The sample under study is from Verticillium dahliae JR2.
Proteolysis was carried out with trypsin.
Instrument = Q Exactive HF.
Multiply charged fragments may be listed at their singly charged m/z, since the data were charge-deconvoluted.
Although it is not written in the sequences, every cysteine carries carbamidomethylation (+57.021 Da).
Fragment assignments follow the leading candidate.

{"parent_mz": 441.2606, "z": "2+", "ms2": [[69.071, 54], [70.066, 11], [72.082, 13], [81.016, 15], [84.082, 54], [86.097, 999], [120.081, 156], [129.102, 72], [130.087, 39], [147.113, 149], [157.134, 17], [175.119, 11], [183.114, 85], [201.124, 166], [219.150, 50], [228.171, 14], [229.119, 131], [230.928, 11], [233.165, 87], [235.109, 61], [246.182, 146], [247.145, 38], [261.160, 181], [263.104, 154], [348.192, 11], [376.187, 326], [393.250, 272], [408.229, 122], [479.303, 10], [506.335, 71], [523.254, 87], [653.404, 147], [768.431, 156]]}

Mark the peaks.
147.113 (y1 +K) | 246.182 (y2 +V) | 393.250 (y3 +F) | 506.335 (y4 +I) | 653.404 (y5 +F) | 768.431 (y6 +D) | 229.119 (b2 +ID) | 376.187 (b3 +F) | 129.102 (y1-18) | 130.087 (y1-17) | 228.171 (y2-18) | 201.124 (a2) | 348.192 (a3) | 219.150 (internal-FV-28) | 233.165 (internal-FI-28) | 235.109 (internal-DF-28) | 247.145 (internal-FV) | 261.160 (internal-FI) | 263.104 (internal-DF) | 408.229 (internal-FIF) | 523.254 (internal-DFIF) | 72.082 (V immonium) | 84.082 (K-17 immonium) | 86.097 (L/I immonium) | 120.081 (F immonium)

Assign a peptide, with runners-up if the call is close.
IDFIFVK
Probability correct: 99%
Runners-up: none found

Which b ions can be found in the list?
b2 and b3.

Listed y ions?
y1, y2, y3, y4, y5 and y6.

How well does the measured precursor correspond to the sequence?
Expected m/z 441.2602; deviation +0.9 ppm.

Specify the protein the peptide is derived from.
Endonuclease/exonuclease/phosphatase domain-containing protein (BJF96_g9246, A0A2J8FC20), residues 247 to 253.